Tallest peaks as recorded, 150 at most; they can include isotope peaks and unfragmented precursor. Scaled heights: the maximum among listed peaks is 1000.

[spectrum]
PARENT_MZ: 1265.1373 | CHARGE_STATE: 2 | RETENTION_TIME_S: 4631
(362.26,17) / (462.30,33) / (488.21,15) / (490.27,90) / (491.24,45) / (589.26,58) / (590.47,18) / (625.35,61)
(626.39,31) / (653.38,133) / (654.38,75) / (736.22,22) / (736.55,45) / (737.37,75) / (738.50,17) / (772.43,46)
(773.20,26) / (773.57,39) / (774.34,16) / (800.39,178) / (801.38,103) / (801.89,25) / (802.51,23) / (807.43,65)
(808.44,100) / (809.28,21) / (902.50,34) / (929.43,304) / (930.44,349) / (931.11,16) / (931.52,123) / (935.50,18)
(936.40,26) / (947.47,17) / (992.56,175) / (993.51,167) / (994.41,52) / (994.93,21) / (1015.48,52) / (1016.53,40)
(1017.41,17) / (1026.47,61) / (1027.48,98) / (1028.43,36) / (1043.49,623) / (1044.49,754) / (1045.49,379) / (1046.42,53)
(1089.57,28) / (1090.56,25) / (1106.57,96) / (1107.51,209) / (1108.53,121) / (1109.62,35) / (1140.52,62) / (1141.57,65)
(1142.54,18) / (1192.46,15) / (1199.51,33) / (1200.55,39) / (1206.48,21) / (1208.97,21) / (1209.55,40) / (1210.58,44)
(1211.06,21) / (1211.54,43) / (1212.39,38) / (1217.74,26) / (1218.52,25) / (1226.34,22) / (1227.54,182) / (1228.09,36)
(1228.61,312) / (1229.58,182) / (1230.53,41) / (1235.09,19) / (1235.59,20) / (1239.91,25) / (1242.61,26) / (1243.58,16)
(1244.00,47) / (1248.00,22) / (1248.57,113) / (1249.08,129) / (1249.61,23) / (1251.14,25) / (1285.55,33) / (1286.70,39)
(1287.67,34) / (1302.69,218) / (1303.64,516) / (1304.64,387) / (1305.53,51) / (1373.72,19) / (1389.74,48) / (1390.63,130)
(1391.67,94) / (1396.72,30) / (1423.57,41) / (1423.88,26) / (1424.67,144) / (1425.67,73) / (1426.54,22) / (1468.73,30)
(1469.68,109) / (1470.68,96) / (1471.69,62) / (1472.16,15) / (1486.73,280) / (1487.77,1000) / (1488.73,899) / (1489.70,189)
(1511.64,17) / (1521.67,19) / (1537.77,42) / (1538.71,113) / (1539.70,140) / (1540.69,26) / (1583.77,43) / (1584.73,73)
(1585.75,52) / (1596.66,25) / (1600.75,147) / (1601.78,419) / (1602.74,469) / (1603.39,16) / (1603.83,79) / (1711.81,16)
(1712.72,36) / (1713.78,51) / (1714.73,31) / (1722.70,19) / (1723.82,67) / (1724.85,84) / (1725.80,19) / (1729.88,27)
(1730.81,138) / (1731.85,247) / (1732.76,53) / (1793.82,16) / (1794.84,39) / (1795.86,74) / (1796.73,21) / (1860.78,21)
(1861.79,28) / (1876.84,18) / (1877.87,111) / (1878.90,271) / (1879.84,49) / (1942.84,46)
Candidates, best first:
1. [TMTpro]-GQYFENPSPVNGQAFTEIAR | firm, 99%
Calculated monoisotopic mass: 2528.2620 Da | Precursor error: -0.8 ppm | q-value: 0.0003 | Precursor neutral mass: 2528.260 Da | Stretches of unproven order: G1-Q2, P9-V10, E17-R20
Annotation:
462.30	a2
488.21	y4
490.27	b2
589.26	y5
625.35	a3
653.38	b3
654.38	b3 M+1
772.43	a4
800.39	b4
801.38	b4 M+1
807.43	y7
929.43	b5
935.50	y8
992.56	y9
1015.48	a6
1026.47	b6-NH3
1043.49	b6
1089.57	y10-NH3
1106.57	y10
1140.52	b7
1199.51	a8
1209.55	b8-H2O
1210.58	b8-NH3
1227.54	b8
1285.55	y12-NH3
1302.69	y12
1389.74	y13
1468.73	y14-H2O
1469.68	y14-NH3
1470.68	y14-NH3 M+1
1486.73	y14
1537.77	b11
1583.77	y15-NH3
1600.75	y15
1711.81	y16-H2O
1712.72	y16-NH3
1729.88	y16
1793.82	b14

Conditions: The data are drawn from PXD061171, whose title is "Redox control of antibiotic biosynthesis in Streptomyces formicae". The material is from Streptomyces formicae. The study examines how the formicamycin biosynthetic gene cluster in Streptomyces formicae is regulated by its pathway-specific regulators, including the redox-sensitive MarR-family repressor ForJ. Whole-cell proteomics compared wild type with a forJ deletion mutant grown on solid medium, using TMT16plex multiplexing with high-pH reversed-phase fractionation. Recorded for this sample: material: whole-cell biomass; medium: SFM agar; time: 5 days growth. The protease used was trypsin. MS/MS on Orbitrap Eclipse, fragmentation by CID. MS2 resolution: low (0.5 m/z tolerance).